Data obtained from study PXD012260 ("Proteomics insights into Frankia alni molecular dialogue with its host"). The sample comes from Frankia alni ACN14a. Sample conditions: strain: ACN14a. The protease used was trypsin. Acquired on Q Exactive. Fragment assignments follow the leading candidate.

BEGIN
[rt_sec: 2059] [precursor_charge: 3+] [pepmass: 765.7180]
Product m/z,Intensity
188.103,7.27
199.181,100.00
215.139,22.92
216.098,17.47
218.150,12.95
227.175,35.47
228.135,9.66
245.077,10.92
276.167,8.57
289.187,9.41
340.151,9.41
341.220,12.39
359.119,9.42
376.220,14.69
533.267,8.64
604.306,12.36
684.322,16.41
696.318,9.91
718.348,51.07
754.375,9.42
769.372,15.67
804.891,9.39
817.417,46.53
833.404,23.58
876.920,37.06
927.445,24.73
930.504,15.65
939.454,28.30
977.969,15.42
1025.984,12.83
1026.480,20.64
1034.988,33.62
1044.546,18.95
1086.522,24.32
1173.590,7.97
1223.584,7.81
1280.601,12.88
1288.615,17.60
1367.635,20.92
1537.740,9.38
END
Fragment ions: 188.103 = internal NT-CO | 199.181 = a_2+ | 216.098 = internal NT | 218.150 = y_2+ | 227.175 = b_2+ | 228.135 = internal IN | 289.187 = y_3+ | 341.220 = b_3+ | 376.220 = y_4+ | 684.322 = y_13++ | 754.375 = y_7+ | 769.372 = y_15++ | 804.891 = y_16++ | 833.404 = y_17++ | 876.920 = y_18++ | 927.445 = y_19++ | 939.454 = y_9+ | 977.969 = y_20++ | 1025.984 = y_21-H2O++ | 1026.480 = y_21-NH3++ | 1034.988 = y_21++ | 1086.522 = y_10+ | 1223.584 = y_11+ | 1280.601 = y_12+ | 1367.635 = y_13+ | 1537.740 = y_15+
Top candidate: IINTTSGAGLSGHFGQTNYSAAK
Conf.: confident, 99%
Modified residues: none
Molecular formula: C99H155N29O34
Monoisotopic mass: 2294.1291 Da
Error: +1.3 ppm
Cleavages seen: 16 of 22
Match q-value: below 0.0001
Species: Frankia alni
Precursor neutral mass: 2294.132 Da
Residues the ladder does not order: G9-L10, G15-Q16, T17-Y19, A22-K23